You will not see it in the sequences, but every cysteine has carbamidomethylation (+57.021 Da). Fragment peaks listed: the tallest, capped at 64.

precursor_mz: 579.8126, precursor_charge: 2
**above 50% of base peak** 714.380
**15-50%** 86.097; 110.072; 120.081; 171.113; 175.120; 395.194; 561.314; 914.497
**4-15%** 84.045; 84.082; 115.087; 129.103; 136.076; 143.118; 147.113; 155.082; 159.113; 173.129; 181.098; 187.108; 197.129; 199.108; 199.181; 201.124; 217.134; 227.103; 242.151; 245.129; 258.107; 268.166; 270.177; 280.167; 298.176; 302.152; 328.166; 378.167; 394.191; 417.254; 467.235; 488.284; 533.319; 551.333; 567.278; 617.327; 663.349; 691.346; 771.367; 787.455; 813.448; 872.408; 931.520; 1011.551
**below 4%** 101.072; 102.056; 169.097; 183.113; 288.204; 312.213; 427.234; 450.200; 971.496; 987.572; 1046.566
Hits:
1. FPTVPEIAER	0.99
Monoisotopic mass: 1157.6081 Da
Precursor error: +2.2 ppm
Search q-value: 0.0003
Protein's organism: Streptomyces rimosus
Neutral mass: 1157.611 Da
Residues the ladder does not order: I7-E9
Fragment ions: y6 (714.38) | Imm-L/I (86.10) | y8 (914.50) | Imm-F (120.08) | y1 (175.12) | PT-28 internal (171.11) | PT-18 internal (181.10) | b3-18 (328.17) | PT internal (199.11) | y7 (813.45) | a2 (217.13) | y9 (1011.55) | PTV-18 internal (280.17) | b2 (245.13) | y4 (488.28) | PE internal (227.10) | TV-28 internal (173.13) | TV internal (201.12) | VP internal (197.13) | PTV internal (298.18) | Imm-E-18 (84.05) | y5 (617.33) | b4-18 (427.23) | Imm-E (102.06) | TV-18 internal (183.11)

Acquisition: Sample origin: Streptomyces rimosus subsp. rimosus. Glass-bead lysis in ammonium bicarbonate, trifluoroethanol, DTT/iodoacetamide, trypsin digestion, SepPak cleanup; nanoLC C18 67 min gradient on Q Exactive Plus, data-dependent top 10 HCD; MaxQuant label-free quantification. Experimental condition: material: cells. Proteolysis: trypsin. The software merged each recognised isotope cluster into one peak at charge 1.